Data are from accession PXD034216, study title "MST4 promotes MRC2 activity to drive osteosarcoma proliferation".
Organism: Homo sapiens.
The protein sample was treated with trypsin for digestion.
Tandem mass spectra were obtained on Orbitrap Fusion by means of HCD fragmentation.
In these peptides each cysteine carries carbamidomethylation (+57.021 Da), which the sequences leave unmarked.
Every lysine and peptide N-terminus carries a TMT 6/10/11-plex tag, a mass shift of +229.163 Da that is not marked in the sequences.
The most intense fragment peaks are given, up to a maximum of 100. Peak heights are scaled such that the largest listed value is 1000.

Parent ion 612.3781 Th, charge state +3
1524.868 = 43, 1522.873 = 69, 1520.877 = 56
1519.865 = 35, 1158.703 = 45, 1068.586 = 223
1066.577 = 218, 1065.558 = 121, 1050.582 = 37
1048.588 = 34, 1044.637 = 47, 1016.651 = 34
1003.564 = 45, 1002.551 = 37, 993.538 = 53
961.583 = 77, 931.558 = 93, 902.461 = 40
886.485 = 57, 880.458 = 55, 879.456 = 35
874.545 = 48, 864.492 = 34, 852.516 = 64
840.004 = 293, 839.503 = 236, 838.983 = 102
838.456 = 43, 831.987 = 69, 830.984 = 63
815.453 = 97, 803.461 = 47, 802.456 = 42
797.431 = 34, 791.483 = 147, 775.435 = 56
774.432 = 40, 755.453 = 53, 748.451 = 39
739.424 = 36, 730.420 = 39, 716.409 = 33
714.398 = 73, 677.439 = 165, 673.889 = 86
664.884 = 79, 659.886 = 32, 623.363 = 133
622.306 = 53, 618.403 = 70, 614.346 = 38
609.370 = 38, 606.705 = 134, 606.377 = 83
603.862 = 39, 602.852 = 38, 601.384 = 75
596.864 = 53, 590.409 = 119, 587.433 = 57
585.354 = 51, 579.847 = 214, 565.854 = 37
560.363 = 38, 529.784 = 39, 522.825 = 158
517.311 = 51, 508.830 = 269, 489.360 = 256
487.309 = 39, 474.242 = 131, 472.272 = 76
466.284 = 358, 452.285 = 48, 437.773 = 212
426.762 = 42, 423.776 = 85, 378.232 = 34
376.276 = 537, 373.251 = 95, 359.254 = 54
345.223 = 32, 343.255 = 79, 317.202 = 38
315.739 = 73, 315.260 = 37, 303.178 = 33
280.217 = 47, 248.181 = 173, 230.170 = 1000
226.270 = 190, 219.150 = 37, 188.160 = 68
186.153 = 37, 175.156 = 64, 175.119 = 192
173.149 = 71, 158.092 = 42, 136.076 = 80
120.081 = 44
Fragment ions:
y1 +K 376.28
y2 +L 489.36
y3 +T 590.41
y4 +S 677.44
y5 +N 791.48
y7 +GL 961.58
b1 +K 587.43
b3^2+ +AS 373.25
b4 +E 874.55
b4^2+ 437.77
b5 +G 931.56
b5^2+ 466.28
b6 +L 1044.64
b6^2+ 522.83
b7 +N 1158.70
b7^2+ 579.85
b8^2+ +S 623.36
b9^2+ +T 673.89
b10^2+ +L 730.42
y1-17 359.25
b9-18^2+ 664.88
a6 1016.65
prec-18^3+ 606.38
prec-17^3+ 606.71
cleaved tag 230.17
Likeliest peptide: KASEGLNSTLK
How sure: 0.99
Modifications: only the fixed ones
Formula: C72[13C]12H146N17[15N]3O24
Calculated monoisotopic mass: 1834.1132 Da
Precursor mass error: -0.4 ppm
Cleavages seen: 9 of 10
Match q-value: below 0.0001
Precursor neutral mass: 1834.112 Da
Order not shown by the fragments: A2-S3